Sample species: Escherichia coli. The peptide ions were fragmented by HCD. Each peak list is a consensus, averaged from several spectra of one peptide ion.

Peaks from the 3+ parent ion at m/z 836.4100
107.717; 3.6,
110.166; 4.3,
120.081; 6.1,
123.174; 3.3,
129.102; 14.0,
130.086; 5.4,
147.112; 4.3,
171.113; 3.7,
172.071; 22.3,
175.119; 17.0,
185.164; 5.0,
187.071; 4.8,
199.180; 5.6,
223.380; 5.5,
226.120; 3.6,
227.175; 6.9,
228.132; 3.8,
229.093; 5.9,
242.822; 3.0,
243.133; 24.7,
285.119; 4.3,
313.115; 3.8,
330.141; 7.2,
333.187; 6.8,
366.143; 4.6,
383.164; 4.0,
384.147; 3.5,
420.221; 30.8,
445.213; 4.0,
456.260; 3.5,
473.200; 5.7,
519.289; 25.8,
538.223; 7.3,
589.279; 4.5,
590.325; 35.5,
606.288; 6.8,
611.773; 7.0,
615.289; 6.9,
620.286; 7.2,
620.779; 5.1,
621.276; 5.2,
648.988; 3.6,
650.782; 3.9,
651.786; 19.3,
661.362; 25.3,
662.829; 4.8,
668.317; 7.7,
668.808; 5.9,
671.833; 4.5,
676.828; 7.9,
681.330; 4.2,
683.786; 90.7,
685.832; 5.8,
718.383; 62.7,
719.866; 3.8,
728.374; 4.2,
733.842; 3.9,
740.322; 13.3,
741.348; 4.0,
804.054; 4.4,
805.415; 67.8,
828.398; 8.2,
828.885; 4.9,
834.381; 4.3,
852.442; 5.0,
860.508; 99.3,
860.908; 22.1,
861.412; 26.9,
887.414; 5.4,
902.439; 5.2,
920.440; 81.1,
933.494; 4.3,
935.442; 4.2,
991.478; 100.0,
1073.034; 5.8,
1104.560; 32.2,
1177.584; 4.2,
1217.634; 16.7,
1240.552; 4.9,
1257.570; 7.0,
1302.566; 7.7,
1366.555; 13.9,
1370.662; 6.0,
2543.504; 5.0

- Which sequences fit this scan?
  NGGTATAVSM[Oxidation]GNGGVLLADSGAAVSGTR [confident, 99%]

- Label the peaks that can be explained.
  991.478 y11, 920.440 y10, 805.415 y9, 718.383 y8, 590.325 y6, 1104.560 y12, 420.221 y4, 519.289 y5, 661.362 y7, 172.071 b2, 175.119 y1, 330.141 b4, 227.175 int(LL), 333.187 y3, 229.093 b3, 199.180 int(LL-CO), 902.439 y10-H2O, 187.071 int(AD), 741.348 b9-H2O, 383.164 b5-H2O, 313.115 b4-NH3, 171.113 int(AV), 384.147 b5-NH3

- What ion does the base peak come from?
  m/z 991.478 represents y11, namely the last 11 residues (ADSGAAVSGTR), charge 1+.

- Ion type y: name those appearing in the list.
  y1, y3, y4, y5, y6, y7, y8, y9, y10, y11 and y12.

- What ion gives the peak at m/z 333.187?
  That's y3 at m/z 333.187, in other words the last 3 residues (GTR), charge 1+.

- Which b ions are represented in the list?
  b2, b3 and b4.